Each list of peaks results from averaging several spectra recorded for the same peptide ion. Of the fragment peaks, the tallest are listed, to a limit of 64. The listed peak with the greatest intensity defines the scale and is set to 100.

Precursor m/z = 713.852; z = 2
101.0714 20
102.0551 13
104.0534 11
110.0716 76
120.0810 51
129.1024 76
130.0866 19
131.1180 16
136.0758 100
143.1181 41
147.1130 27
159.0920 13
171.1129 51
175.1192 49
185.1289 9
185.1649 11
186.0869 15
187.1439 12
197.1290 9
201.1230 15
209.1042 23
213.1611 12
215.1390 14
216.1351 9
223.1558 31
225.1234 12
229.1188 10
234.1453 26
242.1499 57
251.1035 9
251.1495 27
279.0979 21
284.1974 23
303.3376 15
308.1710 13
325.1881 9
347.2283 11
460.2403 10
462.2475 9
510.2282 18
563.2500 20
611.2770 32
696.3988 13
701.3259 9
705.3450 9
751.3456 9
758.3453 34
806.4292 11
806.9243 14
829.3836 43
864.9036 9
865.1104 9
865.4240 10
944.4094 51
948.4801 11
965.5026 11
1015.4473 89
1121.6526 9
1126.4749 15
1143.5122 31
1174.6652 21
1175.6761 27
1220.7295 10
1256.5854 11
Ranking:
1) GILQADAFTGYDR	firm, 99%
Formula: C63H95N17O21; Theoretical neutral mass: 1425.6888 Da; Matched intensity: 52%
Fragment ions:
mz,ion
101.0714,imm Q
120.0810,imm F
136.0758,imm Y
143.1181,a_2
171.1129,b_2
175.1192,y_1
242.1499,int. LQ
251.1035,int. YD-CO
279.0979,int. YD
284.1974,b_3
510.2282,y_4
563.2500,y_10-H2O++
611.2770,y_5
705.3450,prec-NH3++
758.3453,y_6
829.3836,y_7
944.4094,y_8
1015.4473,y_9
1126.4749,y_10-NH3
1143.5122,y_10
1256.5854,y_11

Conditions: Sample source (organism): Escherichia coli. Peptide fragmentation: HCD.